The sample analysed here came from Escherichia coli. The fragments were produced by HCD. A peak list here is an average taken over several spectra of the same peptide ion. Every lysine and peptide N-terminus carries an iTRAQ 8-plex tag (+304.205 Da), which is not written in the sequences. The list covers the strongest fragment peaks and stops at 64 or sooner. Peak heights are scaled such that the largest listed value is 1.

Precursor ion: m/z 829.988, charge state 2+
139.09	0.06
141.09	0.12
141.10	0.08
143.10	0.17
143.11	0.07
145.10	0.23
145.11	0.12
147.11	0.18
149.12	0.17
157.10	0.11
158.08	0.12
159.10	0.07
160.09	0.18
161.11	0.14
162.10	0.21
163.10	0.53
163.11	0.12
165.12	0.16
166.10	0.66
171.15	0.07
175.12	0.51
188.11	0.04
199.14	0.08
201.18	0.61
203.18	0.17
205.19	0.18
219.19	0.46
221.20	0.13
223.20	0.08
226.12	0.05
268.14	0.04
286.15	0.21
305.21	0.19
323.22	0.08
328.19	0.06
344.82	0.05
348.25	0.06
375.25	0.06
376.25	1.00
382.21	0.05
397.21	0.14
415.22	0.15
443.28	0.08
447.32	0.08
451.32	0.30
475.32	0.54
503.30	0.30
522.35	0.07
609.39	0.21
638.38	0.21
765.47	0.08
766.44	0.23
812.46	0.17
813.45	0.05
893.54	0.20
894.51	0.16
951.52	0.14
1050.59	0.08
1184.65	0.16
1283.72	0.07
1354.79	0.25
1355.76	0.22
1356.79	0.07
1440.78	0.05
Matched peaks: 451.32 y1 +K, 522.35 y2 +A, 609.39 y3 +S, 765.47 y5 +GV, 893.54 y7 +GA, 1184.65 y9 +YQ, 1283.72 y10 +V, 376.25 b1 +A, 475.32 b2 +V, 638.38 b3 +Y, 766.44 b4 +Q, 894.51 b6 +GA, 951.52 b7 +G, 1050.59 b8 +V, 348.25 a1, 447.32 a2, 305.21 intact tag
Assignment: AVYQGAGVSAK
Estimated probability: 0.99
Not ruled out: none found
Modifications: only the fixed ones
Elemental formula: C60[13C]14H123N19[15N]2O21
Explained intensity: 32%
From protein: Dipeptide-binding protein (dppA, P23847)
Position in protein: 325-335
Taxon: Escherichia coli
Residues whose order the peaks leave open: G5-A6